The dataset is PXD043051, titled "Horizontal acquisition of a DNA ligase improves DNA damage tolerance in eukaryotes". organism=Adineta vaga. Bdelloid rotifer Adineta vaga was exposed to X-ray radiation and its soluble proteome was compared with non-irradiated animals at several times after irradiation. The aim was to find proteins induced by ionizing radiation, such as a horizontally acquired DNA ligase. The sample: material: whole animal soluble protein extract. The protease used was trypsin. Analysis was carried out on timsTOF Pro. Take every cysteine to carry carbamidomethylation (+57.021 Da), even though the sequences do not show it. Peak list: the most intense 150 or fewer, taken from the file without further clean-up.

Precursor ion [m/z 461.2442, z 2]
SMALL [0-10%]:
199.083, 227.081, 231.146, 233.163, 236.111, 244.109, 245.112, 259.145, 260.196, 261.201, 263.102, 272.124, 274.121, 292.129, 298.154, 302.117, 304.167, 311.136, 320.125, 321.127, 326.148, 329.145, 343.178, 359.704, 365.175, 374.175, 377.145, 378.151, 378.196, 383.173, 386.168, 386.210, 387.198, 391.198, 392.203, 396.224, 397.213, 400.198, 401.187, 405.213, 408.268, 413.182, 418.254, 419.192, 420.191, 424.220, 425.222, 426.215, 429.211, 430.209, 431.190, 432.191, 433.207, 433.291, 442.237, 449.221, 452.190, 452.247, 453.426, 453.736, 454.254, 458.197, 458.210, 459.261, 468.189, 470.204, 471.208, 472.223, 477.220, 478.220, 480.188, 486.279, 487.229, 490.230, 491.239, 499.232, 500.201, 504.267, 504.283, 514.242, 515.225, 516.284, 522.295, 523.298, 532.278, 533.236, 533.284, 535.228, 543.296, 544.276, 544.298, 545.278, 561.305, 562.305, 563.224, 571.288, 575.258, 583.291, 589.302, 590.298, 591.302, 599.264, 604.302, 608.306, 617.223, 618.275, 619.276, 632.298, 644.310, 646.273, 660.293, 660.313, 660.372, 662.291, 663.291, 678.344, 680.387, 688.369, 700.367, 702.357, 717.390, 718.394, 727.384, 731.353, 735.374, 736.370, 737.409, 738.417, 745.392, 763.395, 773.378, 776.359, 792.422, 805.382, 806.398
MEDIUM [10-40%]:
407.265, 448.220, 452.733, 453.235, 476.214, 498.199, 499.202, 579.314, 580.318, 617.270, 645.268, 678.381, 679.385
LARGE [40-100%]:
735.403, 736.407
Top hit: WGVGDFIK (very high)
PTMs: none; Chemical formula: C45H64N10O11; Calculated mass: 920.4756 Da; Precursor error: -1.9 ppm; Share of listed intensity explained: 54%; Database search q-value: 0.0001; Observed mass: 920.474 Da
Ions assigned: 260.196: y2 +IK, 407.265: y3 +F, 522.295: y4 +D, 579.314: y5 +G, 678.381: y6 +V, 735.403: y7 +G, 244.109: b2 +WG, 343.178: b3 +V, 400.198: b4 +G, 515.225: b5 +D, 662.291: b6 +F, 504.283: y4-H2O, 561.305: y5-H2O, 660.372: y6-H2O, 717.390: y7-H2O, 487.229: a5, 452.733: p-NH3²⁺, 263.102: internal DF, 272.124: internal VGD, 320.125: internal GDF, 329.145: internal GVGD, 419.192: internal VGDF, 433.207: internal GDFI, 245.112: b2 M+1, 321.127: internal GDF M+1, 408.268: y3 M+1, 453.235: p-NH3²⁺ M+1, 453.736: p-NH3²⁺ M+2, 523.298: y4 M+1, 562.305: y5-H2O M+1, 580.318: y5 M+1, 679.385: y6 M+1, 680.387: y6 M+2, 718.394: y7-H2O M+1, 736.407: y7 M+1, 737.409: y7 M+2, 738.417: y7 M+3